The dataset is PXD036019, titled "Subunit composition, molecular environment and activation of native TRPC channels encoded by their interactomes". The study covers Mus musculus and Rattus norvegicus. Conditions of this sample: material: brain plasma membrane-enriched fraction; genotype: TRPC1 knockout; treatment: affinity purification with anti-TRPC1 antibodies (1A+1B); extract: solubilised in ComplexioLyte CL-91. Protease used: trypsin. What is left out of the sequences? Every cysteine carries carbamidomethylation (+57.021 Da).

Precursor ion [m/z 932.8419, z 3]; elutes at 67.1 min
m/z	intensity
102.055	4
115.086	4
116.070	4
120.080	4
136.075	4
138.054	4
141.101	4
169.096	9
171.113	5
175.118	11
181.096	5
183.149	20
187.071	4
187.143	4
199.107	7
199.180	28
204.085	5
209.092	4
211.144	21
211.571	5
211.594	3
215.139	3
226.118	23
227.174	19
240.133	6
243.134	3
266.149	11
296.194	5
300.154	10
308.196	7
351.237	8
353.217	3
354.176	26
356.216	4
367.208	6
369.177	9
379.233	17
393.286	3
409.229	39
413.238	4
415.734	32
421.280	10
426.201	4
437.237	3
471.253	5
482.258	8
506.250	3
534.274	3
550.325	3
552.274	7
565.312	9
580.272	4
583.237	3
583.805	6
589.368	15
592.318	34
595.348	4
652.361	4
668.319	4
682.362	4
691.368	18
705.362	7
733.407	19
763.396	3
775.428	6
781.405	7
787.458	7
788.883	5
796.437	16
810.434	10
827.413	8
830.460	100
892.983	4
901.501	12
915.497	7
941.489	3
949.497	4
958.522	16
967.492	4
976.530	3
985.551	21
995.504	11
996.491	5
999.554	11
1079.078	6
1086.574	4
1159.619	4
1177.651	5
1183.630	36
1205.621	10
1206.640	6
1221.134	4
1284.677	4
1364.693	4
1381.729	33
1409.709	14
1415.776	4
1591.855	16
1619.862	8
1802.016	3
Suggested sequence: unidentified
Precursor neutral mass: 2795.504 Da